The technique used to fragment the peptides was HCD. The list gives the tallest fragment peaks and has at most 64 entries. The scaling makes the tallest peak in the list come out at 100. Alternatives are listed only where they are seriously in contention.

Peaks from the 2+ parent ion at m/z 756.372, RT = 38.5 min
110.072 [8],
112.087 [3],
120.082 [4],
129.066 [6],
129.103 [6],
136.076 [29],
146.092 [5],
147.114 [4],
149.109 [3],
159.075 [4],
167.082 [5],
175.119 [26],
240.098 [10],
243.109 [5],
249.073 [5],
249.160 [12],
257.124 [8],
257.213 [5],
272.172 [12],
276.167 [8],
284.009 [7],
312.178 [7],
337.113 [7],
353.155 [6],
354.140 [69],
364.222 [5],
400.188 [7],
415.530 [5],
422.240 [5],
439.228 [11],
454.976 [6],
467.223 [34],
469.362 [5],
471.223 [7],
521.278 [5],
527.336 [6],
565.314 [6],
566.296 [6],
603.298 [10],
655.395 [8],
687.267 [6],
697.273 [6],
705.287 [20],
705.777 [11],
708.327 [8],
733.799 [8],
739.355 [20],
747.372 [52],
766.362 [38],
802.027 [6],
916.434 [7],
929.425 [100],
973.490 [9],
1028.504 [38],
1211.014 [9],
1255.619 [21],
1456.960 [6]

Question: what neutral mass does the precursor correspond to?
1510.729 Da, found by subtracting 1.00728 from the m/z and multiplying the difference by 2.

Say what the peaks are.
175.119 → y1 +R
312.178 → y2 +H
603.298 → y4 +QY
766.362 → y5 +Y
929.425 → y6 +Y
1028.504 → y7 +V
1255.619 → y9 +NL
257.124 → b2 +QQ
240.098 → b2-NH3
353.155 → b3-H2O
354.140 → b3-NH3
467.223 → b4-NH3
565.314 → b5-H2O
566.296 → b5-NH3
747.372 → parent-H2O++
243.109 → internal-QN
110.072 → imm H
112.087 → imm R-NH3
136.076 → imm Y

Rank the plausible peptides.
QQNLVYYQYHR
Estimated probability: 99%

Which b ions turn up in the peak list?
b2.

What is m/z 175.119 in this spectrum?
The peak at m/z 175.119 comes from y1, that is, the last residue (R), charge 1+.